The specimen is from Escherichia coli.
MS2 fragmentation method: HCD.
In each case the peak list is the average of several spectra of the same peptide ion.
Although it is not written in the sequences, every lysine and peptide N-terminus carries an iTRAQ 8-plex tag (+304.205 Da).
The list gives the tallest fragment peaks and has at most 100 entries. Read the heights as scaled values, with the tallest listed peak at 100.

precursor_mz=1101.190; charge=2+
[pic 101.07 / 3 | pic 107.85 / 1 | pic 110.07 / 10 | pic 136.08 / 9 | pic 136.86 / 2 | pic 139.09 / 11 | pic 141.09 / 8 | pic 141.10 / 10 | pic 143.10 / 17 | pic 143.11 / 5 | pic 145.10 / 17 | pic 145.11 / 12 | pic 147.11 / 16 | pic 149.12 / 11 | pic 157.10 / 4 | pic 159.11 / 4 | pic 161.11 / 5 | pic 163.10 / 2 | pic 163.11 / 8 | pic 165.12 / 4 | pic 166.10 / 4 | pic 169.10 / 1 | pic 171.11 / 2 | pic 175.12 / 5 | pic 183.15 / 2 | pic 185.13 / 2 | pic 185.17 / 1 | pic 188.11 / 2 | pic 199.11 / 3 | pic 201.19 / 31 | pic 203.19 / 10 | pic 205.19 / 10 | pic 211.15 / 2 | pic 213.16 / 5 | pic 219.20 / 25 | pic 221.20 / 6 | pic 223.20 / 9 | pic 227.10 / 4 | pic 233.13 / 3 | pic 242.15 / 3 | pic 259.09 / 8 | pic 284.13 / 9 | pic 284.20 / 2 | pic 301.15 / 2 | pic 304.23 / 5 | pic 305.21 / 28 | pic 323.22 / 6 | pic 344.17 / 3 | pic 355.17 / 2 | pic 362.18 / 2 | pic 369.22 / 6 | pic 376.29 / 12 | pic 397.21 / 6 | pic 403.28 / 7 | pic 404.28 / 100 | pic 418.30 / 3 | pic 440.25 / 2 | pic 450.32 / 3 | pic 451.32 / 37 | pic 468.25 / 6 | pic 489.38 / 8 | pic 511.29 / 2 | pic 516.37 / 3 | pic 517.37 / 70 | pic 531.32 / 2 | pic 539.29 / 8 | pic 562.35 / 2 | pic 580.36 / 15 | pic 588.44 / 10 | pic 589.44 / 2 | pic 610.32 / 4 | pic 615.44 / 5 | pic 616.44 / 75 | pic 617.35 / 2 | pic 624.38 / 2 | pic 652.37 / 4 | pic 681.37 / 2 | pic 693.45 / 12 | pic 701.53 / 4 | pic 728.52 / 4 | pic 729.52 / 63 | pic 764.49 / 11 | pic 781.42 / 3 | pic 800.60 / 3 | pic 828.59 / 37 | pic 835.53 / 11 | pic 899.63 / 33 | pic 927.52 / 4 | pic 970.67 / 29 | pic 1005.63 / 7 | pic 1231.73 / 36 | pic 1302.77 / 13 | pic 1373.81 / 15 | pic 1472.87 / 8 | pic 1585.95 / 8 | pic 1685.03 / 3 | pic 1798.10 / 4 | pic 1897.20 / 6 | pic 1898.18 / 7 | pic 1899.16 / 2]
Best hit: VLVLVAAPEGIAALEK
Estimated probability: 99%
Molecular formula: C88[13C]14H177N23[15N]2O27
Monoisotopic mass: 2200.3656 Da
Bonds covered: 13 of 15
Order not shown by the fragments: P8-E9, G10-I11
Assignments: y1 (451.32); y2 (580.36); y3 (693.45); y4 (764.49); y5 (835.53); y7 (1005.63); y9 (1231.73); y10 (1302.77); y11 (1373.81); y12 (1472.87); y13 (1585.95); y14 (1685.03); y15 (1798.10); b1 (404.28); b2 (517.37); b3 (616.44); b4 (729.52); b5 (828.59); b6 (899.63); b7 (970.67); y2-H2O (562.35); a1 (376.29); a2 (489.38); a3 (588.44); a4 (701.53); a5 (800.60); internal AP-CO (141.10); internal AP (169.10); internal VA (171.11); internal IA (185.13); internal LV-CO (185.17); internal PE-CO (199.11); internal LV (213.16); internal PE (227.10); internal VAA (242.15); internal PEG (284.13); internal LVA (284.20); internal APEG (355.17); internal PEGI (397.21); internal PEGIA (468.25); internal PEGIAA (539.29); tag ion (305.21); a3+i (589.44)